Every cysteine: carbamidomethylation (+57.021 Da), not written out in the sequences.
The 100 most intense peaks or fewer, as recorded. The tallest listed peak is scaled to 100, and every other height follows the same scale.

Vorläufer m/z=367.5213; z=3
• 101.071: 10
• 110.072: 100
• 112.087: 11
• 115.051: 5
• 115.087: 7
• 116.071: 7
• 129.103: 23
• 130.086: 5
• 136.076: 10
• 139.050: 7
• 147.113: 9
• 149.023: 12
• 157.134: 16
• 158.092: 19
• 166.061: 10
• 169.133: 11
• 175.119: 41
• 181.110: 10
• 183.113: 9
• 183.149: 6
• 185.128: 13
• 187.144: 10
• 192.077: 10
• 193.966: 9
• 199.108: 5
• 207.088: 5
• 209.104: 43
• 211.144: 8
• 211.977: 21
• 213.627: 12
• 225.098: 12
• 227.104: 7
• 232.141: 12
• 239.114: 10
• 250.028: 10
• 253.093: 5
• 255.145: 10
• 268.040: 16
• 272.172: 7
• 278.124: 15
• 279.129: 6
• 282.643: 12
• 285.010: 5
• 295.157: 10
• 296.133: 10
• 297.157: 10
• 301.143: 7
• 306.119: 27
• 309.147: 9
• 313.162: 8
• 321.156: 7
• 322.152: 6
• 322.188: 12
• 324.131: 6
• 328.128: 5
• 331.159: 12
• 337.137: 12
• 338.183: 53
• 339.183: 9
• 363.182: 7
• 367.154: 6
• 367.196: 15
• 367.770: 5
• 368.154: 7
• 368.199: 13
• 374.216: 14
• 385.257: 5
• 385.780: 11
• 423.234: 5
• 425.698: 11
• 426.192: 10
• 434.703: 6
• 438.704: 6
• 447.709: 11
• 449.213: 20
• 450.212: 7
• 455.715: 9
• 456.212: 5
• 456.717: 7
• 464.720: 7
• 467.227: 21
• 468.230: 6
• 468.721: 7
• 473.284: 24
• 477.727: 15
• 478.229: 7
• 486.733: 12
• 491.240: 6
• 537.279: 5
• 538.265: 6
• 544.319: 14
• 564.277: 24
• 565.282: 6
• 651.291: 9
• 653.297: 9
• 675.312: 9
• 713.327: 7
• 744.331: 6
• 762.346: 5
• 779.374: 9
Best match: LAHSQPEYR (very high, 99%)
Modified residues: none
Molecular formula: C48H73N15O15
Monoisotopic mass: 1099.5411 Da
Mass error: +0.9 ppm
Share of listed intensity explained: 38%
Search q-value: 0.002
Order not fixed by the main ion series: L1-A2, S4-Q5
Peaks accounted for: 175.119 [y1] | 338.183 [y2] | 467.227 [y3] | 564.277 [y4] | 282.643 [y4^2] | 779.374 [y6] | 185.128 [b2] | 322.188 [b3] | 537.279 [b5] | 158.092 [y1-NH3] | 321.156 [y2-NH3] | 449.213 [y3-H2O] | 675.312 [y5-NH3] | 762.346 [y6-NH3] | 157.134 [a2] | 278.124 [internal AHS-H2O] | 296.133 [internal AHS] | 450.212 [internal HSQP] | 101.071 [immonium Q] | 110.072 [immonium H] | 112.087 [immonium R-NH3] | 136.076 [immonium Y] | 279.129 [internal AHS-H2O isotope] | 339.183 [y2 isotope] | 468.230 [y3 isotope] | 565.282 [y4 isotope]

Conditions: Protease for the digest: trypsin. The mass spectrometer used was Q Exactive HF, with HCD as the fragmentation method.